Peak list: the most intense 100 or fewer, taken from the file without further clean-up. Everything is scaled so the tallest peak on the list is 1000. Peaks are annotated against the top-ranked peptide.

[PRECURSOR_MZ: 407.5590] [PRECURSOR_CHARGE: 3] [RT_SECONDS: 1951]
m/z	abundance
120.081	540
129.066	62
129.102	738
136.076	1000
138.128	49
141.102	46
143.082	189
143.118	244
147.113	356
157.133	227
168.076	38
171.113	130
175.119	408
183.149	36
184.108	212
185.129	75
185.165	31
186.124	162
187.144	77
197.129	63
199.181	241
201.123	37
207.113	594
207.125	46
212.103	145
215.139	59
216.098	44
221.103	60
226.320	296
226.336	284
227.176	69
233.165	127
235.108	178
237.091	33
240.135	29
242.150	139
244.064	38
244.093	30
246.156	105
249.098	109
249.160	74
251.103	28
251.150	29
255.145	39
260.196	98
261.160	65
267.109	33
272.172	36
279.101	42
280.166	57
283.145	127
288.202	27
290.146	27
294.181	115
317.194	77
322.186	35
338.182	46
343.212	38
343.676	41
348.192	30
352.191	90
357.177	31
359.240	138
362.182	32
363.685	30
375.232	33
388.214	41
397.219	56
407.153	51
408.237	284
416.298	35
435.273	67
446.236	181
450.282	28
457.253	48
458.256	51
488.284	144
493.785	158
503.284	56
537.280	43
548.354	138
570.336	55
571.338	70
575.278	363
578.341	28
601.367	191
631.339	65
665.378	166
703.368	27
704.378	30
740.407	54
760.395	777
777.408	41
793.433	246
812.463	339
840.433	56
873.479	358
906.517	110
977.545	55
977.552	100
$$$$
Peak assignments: [(136.08, "imm(Y)"), (175.12, "y1"), (207.11, "a2"), (235.11, "b2"), (246.16, "y2"), (317.19, "y3"), (343.68, "y6-17^2"), (348.19, "b3"), (352.19, "y6^2"), (446.24, "y4"), (493.79, "y9^2"), (575.28, "y5"), (703.37, "y6"), (760.40, "y7"), (873.48, "y8")]
Top hit: AYLLGKEEAAR
Est. probability: 0.99
Modified residues: none; Molecular formula: C54H89N15O17; Theoretical neutral mass: 1219.6561 Da; Error: -0.7 ppm; Intensity explained: 33%; Source protein: Sequestosome-1 (Sqstm1, O08623); Observed mass: 1219.655 Da; Residues whose order the peaks leave open: A1-Y2

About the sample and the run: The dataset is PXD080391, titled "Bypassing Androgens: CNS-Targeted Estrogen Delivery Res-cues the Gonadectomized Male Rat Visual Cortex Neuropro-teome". Sample organism: Rattus norvegicus. Recorded for this sample: strain: Brown Norway; material: visual cortex. Cleaved with trypsin. The measurements were made on Orbitrap Exploris 480.